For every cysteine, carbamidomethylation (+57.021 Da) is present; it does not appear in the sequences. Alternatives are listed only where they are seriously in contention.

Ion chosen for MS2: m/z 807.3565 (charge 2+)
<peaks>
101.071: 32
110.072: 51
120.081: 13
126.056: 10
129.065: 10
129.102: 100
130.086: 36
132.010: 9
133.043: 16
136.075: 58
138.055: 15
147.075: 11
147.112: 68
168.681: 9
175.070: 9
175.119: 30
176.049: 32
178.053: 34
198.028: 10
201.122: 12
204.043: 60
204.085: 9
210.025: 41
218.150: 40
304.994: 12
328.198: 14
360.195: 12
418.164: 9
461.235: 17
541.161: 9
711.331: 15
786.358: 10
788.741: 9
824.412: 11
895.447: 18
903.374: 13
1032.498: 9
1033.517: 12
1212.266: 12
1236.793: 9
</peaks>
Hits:
  (+43.01)-CYTNHALSYDQAK [confident]
Modified residues: carbamylation on the N-terminus
Formula: C68H100N20O24S
Error: +2.8 ppm
Protein: Nuclease EXOG, mitochondrial (EXOG, Q9Y2C4)
Protein positions: 76-88
Measured neutral mass: 1612.698 Da
Fragment matches:
ion	m/z
Q immonium	101.071
H immonium	110.072
y_1-H2O	129.102
y_1-NH3	130.086
C(cam) immonium	133.043
Y immonium	136.075
y_1	147.112
a_1	176.049
y_2-NH3	201.122
b_1	204.043
y_2	218.150
y_3-H2O	328.198
y_4	461.235
y_6	711.331
y_7	824.412
y_8	895.447
b_7	903.374
y_9	1032.498

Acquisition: Biological source: Homo sapiens. Experimental condition: material: colon tissue; method: LC-MS/MS, Q Exactive HF. The proteins underwent trypsin digestion. Fragmentation | HCD.